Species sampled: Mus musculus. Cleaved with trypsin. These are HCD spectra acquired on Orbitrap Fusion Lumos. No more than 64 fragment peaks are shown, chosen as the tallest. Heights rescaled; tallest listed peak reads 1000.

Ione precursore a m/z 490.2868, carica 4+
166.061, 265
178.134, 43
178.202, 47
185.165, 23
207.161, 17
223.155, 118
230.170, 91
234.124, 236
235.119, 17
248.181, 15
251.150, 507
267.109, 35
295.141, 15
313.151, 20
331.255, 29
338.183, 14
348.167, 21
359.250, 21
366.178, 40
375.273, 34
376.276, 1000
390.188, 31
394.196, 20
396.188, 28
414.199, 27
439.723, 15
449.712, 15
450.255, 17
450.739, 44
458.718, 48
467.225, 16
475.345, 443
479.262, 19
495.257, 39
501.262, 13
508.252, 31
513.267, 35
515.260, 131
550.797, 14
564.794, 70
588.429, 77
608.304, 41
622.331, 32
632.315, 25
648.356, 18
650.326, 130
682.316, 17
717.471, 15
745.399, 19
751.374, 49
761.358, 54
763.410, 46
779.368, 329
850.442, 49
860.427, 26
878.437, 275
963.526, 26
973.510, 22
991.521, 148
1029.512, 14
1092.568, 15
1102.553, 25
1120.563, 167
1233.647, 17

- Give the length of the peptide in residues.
  15 residues in total.

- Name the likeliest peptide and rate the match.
  IHPSQTVHEVLELVK[TMT6plex]
How sure: very strong, 99%
Alternatives: none found

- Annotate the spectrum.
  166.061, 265 unassigned
178.134, 43 unassigned
178.202, 47 unassigned
185.165, 23 unassigned
207.161, 17 unassigned
223.155, 118 a2
230.170, 91 tag ion
234.124, 236 unassigned
235.119, 17 int HP
248.181, 15 unassigned
251.150, 507 b2
267.109, 35 int HE
295.141, 15 int PSQ-H2O
313.151, 20 int PSQ
331.255, 29 unassigned
338.183, 14 int TVH
348.167, 21 int VHE-H2O
359.250, 21 y1-NH3
366.178, 40 int VHE
375.273, 34 unassigned
376.276, 1000 y1
390.188, 31 unassigned
394.196, 20 unassigned
396.188, 28 unassigned
414.199, 27 int PSQT
439.723, 15 unassigned
449.712, 15 unassigned
450.255, 17 unassigned
450.739, 44 b8^2+
458.718, 48 unassigned
467.225, 16 int TVHE
475.345, 443 y2
479.262, 19 int HEVL
495.257, 39 unassigned
501.262, 13 unassigned
508.252, 31 unassigned
513.267, 35 int PSQTV
515.260, 131 b9^2+
550.797, 14 unassigned
564.794, 70 b10^2+
588.429, 77 y3
608.304, 41 unassigned
622.331, 32 unassigned
632.315, 25 unassigned
648.356, 18 unassigned
650.326, 130 int PSQTVH
682.316, 17 unassigned
717.471, 15 y4
745.399, 19 b7-H2O
751.374, 49 unassigned
761.358, 54 unassigned
763.410, 46 b7
779.368, 329 unassigned
850.442, 49 unassigned
860.427, 26 unassigned
878.437, 275 unassigned
963.526, 26 unassigned
973.510, 22 unassigned
991.521, 148 unassigned
1029.512, 14 b9
1092.568, 15 unassigned
1102.553, 25 unassigned
1120.563, 167 unassigned
1233.647, 17 unassigned

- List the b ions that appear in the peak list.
  b2, b7, b8, b9 and b10.

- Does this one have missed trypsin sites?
  No missed sites.

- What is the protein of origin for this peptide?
  N-fatty-acyl-amino acid synthase/hydrolase PM20D1 (Pm20d1, Q8C165), residues 365 to 379.